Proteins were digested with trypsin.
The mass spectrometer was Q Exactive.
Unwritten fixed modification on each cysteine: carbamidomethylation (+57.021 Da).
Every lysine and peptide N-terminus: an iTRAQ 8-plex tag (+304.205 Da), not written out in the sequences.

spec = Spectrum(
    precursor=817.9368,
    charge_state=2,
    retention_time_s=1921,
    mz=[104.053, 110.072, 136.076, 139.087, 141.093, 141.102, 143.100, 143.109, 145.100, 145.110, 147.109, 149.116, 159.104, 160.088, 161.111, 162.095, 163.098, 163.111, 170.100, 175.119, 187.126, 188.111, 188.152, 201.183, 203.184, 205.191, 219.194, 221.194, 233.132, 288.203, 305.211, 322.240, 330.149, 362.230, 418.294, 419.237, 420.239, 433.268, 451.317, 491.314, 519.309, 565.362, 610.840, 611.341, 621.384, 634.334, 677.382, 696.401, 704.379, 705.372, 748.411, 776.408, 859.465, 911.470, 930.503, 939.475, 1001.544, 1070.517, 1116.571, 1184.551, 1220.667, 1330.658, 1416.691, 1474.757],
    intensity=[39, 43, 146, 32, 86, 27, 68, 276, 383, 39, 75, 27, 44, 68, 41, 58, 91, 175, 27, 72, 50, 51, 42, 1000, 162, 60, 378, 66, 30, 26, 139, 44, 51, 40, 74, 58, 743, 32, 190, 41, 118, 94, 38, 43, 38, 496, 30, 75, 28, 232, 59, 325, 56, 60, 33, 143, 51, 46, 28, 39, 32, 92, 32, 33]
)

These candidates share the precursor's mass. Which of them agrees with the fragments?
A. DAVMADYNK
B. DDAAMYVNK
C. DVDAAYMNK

C.

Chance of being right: 99%
Assigned peaks:
- 104.053: imm M
- 136.076: imm Y
- 305.211: intact tag
- 420.239: b1
- 451.317: y1
- 491.314: a2
- 519.309: b2
- 565.362: y2
- 634.334: b3
- 677.382: a4
- 696.401: y3
- 705.372: b4
- 748.411: a5
- 776.408: b5
- 859.465: y4
- 930.503: y5
- 939.475: b6
- 1001.544: y6
- 1070.517: b7
- 1116.571: y7
- 1184.551: b8